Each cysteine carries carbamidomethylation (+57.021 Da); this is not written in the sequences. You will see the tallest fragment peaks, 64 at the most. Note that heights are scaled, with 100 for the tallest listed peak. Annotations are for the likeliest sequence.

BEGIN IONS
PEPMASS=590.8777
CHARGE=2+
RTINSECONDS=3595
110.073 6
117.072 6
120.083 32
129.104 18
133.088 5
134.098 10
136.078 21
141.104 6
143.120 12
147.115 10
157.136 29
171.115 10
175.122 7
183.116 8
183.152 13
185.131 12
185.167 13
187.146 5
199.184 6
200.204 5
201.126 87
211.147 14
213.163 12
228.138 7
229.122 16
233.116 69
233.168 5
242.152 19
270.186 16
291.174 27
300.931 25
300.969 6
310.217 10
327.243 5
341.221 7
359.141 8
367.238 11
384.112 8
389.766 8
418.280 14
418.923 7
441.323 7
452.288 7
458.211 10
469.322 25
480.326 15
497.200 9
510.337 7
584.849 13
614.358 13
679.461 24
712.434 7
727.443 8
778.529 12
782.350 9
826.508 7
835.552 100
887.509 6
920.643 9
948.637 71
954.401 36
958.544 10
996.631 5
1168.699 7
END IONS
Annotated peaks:
  233.116 y(2)
  712.434 y(7)
  469.322 b(4)
  679.461 b(6)
  778.529 b(7)
  389.766 b(7) 2+
  835.552 b(8)
  418.280 b(8) 2+
  948.637 b(9)
  452.288 b(4)-NH3
  441.323 a(4)
  920.643 a(9)
  270.186 IVG internal
  310.217 PIV internal
  341.221 LNI internal
  367.238 PIVG internal
  480.326 PIVGI internal
First choice: KLNIPIVGIVD
How sure: very high, 98%
Chemical formula: C55H97N13O15
Calculated mass: 1179.7227 Da
Precursor error: +15.3 ppm
Share of listed intensity explained: 40%
Bonds covered: 5 of 10
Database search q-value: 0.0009
Precursor neutral mass: 1179.741 Da
Termini: one end was not made by the enzyme

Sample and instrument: The sample: material: bacterial cells; medium: meat simulation medium; time: exponential growth phase. Protease for the digest: trypsin. Note that the data were acquired on Q Exactive HF-X with HCD fragmentation.